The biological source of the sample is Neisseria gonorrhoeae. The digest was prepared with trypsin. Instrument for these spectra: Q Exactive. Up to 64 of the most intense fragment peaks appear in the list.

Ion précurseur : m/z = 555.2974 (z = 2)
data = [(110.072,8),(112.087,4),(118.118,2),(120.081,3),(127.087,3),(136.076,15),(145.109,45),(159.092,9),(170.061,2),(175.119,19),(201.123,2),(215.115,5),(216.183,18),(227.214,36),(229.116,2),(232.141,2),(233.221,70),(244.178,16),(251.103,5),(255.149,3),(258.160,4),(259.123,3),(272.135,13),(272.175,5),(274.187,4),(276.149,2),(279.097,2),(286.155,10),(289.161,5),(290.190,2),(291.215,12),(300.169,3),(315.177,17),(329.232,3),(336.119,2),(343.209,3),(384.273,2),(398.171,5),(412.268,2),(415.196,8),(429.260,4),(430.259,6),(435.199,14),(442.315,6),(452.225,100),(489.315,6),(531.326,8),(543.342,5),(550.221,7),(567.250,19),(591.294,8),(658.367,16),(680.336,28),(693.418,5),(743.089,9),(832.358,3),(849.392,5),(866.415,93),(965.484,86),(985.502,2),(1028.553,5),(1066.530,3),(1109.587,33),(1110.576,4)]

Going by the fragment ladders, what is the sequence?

Precursor m/z 555.2974 at 2+ works out to 1108.580 Da neutral mass.

Take water plus a proton (19.018) as the start and read the y series from the C-terminus:
y1 175.119: +156.101 = R
y2 232.141: +57.022 = G
y3 289.161: +57.020 = G
y4 452.225: +163.064 = Y
y5 567.250: +115.025 = D
y6 680.336: +113.086 = L/I
y7 866.415: +186.079 = W
Taking the last y ion from MH+ leaves 243.17 = V with the terminal +144.10

b fragments, read from the N-terminus, starting with one proton (1.007):
b1 244.178: +243.171 = V with the terminal +144.10
b2 430.259: +186.081 = W
b3 543.342: +113.083 = L/I
b4 658.367: +115.025 = D

The matching sequence is (+144.10)-VWLDYGGR, which has a calculated mass of 1108.579 Da. The ladders do not distinguish L from I.

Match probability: 99%
Marked peaks:
175.119	y1
232.141	y2
289.161	y3
452.225	y4
567.250	y5
680.336	y6
866.415	y7
244.178	b1
430.259	b2
543.342	b3
658.367	b4
215.115	y2-NH3
272.135	y3-NH3
435.199	y4-NH3
550.221	y5-NH3
849.392	y7-NH3
216.183	a1
1109.587	precursor
201.123	internal LD-CO
229.116	internal LD
251.103	internal DY-CO
272.175	internal WL-CO
279.097	internal DY
300.169	internal WL
336.119	internal DYG
415.196	internal WLD
112.087	immonium R-NH3
136.076	immonium Y
159.092	immonium W
145.109	whole tag